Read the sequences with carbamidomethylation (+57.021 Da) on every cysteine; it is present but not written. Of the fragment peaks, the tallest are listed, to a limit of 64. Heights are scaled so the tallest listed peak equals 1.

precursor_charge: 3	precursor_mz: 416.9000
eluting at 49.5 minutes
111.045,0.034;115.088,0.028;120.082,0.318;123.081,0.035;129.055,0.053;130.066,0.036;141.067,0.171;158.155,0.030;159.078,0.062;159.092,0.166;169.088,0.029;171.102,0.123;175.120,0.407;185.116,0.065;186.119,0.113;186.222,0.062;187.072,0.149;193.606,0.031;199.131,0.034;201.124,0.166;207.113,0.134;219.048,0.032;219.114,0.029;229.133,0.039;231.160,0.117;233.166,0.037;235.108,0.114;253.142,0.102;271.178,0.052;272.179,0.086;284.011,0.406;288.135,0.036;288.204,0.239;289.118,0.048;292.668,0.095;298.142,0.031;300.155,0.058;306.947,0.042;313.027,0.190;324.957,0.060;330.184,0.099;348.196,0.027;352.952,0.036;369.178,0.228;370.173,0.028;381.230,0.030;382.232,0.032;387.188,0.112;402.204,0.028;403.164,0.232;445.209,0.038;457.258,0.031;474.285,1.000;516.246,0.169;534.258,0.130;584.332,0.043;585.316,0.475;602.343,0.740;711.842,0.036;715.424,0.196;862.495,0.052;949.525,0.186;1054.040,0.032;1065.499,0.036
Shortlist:
1. ADLSFLQWIR | strong
PTMs: none
Molecular formula: C59H89N15O15
Theoretical neutral mass: 1247.6663 Da
Precursor mass error: +9.5 ppm
Share of listed intensity explained: 65%
From protein: Receptor tyrosine-protein kinase erbB-3 (ERBB3, P21860)
Protein positions: 72-81
Taxon: Homo sapiens
Observed mass: 1247.678 Da
Order taken from the database: A1-D2
Assignments:
175.120: y1
288.204: y2
474.285: y3
602.343: y4
715.424: y5
862.495: y6
949.525: y7
187.072: b2
300.155: b3
387.188: b4
534.258: b5
271.178: y2-NH3
457.258: y3-NH3
229.133: y3-NH3++
584.332: y4-H2O
585.316: y4-NH3
369.178: b4-H2O
516.246: b5-H2O
159.078: a2
201.124: internal LS
207.113: internal SF-CO
235.108: internal SF
120.082: Imm-F
159.092: Imm-W

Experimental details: Source species: Homo sapiens. Frag. method: HCD.